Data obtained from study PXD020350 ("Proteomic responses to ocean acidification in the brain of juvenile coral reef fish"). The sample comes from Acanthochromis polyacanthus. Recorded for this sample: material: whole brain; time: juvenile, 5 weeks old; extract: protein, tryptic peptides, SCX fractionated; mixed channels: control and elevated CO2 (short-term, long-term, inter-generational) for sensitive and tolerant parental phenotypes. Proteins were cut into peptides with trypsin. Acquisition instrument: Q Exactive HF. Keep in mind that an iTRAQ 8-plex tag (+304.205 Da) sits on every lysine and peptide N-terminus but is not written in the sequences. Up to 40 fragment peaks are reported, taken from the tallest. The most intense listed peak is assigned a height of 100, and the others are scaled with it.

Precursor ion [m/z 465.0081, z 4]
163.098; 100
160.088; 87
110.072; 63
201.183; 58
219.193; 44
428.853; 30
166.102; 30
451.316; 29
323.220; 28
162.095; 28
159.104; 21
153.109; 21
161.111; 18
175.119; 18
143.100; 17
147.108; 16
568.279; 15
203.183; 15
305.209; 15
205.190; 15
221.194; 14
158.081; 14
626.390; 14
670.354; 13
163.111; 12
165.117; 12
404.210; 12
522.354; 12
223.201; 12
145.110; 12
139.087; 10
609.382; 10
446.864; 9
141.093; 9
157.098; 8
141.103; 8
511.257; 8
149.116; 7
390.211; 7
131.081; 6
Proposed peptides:
1) NNHHVDNISAK (confident, 99%)
Molecular formula: C65[13C]14H129N25[15N]2O24
Monoisotopic mass: 1856.0114 Da
Precursor error: -4.4 ppm
Cleavages seen: 7 of 10
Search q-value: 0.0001
Source protein: Spectrin alpha chain, non-erythrocytic 1 (A0A3Q1EVZ1)
Residues: 1822-1832
Protein's organism: Acanthochromis polyacanthus
Residues the ladder does not order: N1-H3, V5-D6
Annotation:
mz,ion
451.316,y1
522.354,y2
609.382,y3
670.354,b3
404.210,b4 2+
511.257,b6 2+
568.279,b7 2+
110.072,imm. H
305.209,whole tag